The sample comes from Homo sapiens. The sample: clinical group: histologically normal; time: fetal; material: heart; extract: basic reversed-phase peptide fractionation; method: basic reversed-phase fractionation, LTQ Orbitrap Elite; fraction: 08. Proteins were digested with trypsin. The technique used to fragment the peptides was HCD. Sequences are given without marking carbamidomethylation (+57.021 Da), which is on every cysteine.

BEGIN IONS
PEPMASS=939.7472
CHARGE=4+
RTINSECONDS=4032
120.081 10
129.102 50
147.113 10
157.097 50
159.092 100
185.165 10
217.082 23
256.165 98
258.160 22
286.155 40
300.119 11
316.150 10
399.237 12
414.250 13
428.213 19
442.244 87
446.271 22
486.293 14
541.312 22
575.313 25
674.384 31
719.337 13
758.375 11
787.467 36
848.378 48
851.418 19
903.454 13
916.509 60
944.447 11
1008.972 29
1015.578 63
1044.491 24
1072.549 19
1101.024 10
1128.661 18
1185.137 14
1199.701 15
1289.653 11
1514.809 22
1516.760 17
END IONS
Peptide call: [Carbamyl]-LVWVPSDKSGFEPASLKEEVGEEAIVELVENGKK (fairly high, 90%)
Mods: carbamylation on the N-terminus | Intensity explained: 74% | Bonds covered: 14 of 33 | Source protein: Myosin-9 (MYH9, P35579) | Protein positions: 31-64 | Taxon: Homo sapiens | Residues whose order the peaks leave open: P5-V20, G21-E23, N31-K33
Annotation: 147.113 (y1) | 446.271 (y4) | 575.313 (y5) | 674.384 (y6) | 787.467 (y7) | 916.509 (y8) | 1015.578 (y9) | 1128.661 (y10) | 1199.701 (y11) | 1514.809 (y14) | 1072.549 (y30^3) | 157.097 (b1) | 256.165 (b2) | 442.244 (b3) | 541.312 (b4) | 129.102 (a1) | 414.250 (a3) | 258.160 (int(VW-CO)) | 286.155 (int(VW)) | 300.119 (int(PSD)) | 428.213 (int(PSDK)) | 120.081 (imm. F) | 159.092 (imm. W)